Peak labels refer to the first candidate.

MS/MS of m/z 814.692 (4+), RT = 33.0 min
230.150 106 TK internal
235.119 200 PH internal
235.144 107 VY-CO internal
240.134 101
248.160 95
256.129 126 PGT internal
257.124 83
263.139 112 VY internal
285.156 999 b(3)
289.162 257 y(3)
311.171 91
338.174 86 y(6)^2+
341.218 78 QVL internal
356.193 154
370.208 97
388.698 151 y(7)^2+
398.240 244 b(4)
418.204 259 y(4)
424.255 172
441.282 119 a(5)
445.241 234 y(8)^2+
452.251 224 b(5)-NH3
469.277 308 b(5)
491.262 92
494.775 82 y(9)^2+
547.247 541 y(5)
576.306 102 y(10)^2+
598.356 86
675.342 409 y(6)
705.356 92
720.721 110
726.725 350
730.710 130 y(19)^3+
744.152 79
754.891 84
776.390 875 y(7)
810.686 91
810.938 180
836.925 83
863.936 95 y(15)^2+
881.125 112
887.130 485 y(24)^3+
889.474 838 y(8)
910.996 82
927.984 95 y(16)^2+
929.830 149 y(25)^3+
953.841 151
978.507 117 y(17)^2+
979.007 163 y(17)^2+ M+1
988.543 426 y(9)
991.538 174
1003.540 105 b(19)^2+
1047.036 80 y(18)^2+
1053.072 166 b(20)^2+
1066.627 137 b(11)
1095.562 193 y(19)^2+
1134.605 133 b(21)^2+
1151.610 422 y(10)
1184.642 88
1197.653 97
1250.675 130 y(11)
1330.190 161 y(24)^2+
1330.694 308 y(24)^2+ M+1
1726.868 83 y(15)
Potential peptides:
  GQVLAKPGTITPHTKFEAEVYVLTKEEGGR, 0.99
Mods: none; Elemental formula: C146H235N39O45; Calculated monoisotopic mass: 3254.7299 Da; Backbone bonds with an ion: 18 of 29; Protein match: Elongation factor Tu (tuf, A0A1H3D2Z4); Residues: 293-322; Protein's organism: Tepidimicrobium xylanilyticum; Observed mass: 3254.739 Da; Order not fixed by the main ion series: G1-V3, P7-T11, F16-E19, G28-R30

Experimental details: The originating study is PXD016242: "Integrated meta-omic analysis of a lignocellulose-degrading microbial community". Sample conditions: organism: SEM1b microbial consortium (Ruminiclostridium thermocellum, Coprothermobacter proteolyticus, Methanothermobacter thermautotrophicus and others); material: cells from culture; medium: spruce cellulose medium; time: 23 h. Cleavage enzyme: trypsin. Acquired on Q Exactive with HCD.